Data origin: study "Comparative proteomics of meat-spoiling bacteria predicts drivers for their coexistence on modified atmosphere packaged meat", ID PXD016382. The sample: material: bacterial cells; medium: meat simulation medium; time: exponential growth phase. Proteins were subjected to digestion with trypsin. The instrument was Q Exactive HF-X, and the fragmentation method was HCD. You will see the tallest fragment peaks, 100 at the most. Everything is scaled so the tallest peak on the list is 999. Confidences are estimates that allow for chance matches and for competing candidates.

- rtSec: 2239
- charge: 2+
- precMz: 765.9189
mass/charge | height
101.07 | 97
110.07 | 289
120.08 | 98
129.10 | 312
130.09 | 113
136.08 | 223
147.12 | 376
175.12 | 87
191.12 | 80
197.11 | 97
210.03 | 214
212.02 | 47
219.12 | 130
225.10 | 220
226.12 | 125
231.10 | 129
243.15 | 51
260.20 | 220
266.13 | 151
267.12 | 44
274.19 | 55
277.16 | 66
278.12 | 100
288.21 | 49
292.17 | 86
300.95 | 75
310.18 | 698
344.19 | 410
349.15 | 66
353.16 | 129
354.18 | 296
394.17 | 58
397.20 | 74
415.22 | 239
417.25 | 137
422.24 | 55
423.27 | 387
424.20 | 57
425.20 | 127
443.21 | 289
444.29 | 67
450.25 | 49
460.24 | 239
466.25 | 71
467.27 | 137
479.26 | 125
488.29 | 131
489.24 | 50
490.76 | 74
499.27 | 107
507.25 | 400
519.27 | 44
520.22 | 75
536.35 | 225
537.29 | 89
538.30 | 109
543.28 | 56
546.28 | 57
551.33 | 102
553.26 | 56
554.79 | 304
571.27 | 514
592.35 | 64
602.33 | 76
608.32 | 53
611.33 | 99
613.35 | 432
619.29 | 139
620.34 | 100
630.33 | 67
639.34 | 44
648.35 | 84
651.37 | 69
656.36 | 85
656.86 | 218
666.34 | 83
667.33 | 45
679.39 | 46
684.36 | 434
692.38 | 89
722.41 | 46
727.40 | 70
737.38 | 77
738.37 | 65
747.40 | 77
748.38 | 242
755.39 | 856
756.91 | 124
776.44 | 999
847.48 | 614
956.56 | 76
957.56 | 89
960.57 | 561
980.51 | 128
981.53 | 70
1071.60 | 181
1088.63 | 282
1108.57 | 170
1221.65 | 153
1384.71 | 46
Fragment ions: 147.12 [y1] | 310.18 [y2] | 423.27 [y3] | 551.33 [y4] | 679.39 [y5] | 776.44 [y6] | 847.48 [y7] | 960.57 [y8] | 1088.63 [y9] | 613.35 [y10²⁺] | 656.86 [y11²⁺] | 692.38 [y12²⁺] | 219.12 [b2] | 443.21 [b4] | 571.27 [b5] | 684.36 [b6] | 755.39 [b7] | 980.51 [b9] | 490.76 [b9²⁺] | 1108.57 [b10] | 554.79 [b10²⁺] | 1221.65 [b11] | 611.33 [b11²⁺] | 1384.71 [b12] | 129.10 [y1-H2O] | 130.09 [y1-NH3] | 292.17 [y2-H2O] | 1071.60 [y9-NH3] | 648.35 [y11-NH3²⁺] | 425.20 [b4-H2O] | 553.26 [b5-H2O] | 666.34 [b6-H2O] | 667.33 [b6-NH3] | 737.38 [b7-H2O] | 738.37 [b7-NH3] | 546.28 [b10-NH3²⁺] | 602.33 [b11-H2O²⁺] | 191.12 [a2] | 415.22 [a4] | 543.28 [a5] | 656.36 [a6] | 727.40 [a7] | 756.91 [precursor-H2O²⁺] | 197.11 [SH-CO internal] | 225.10 [SH internal] | 226.12 [PQ internal] | 266.13 [HQ internal] | 277.16 [IY internal] | 353.16 [SHQ internal] | 354.18 [PQQ internal] | 424.20 [ASHQ internal] | 450.25 [HQLA internal] | 466.25 [SHQL internal] | 467.27 [PQQI internal] | 630.33 [PQQIY internal] | 101.07 [imm. Q] | 110.07 [imm. H] | 120.08 [imm. F] | 136.08 [imm. Y]
Top candidate: FASHQLAPQQIYK
P(correct): 0.99
Modified residues: none
Formula: C71H107N19O19
Precursor error: +15.8 ppm
Matched intensity: 73%
Backbone bonds with an ion: 12 of 12
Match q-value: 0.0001
Protein match: Aldose 1-epimerase family protein (CNY62_12145, A0A291KIQ8)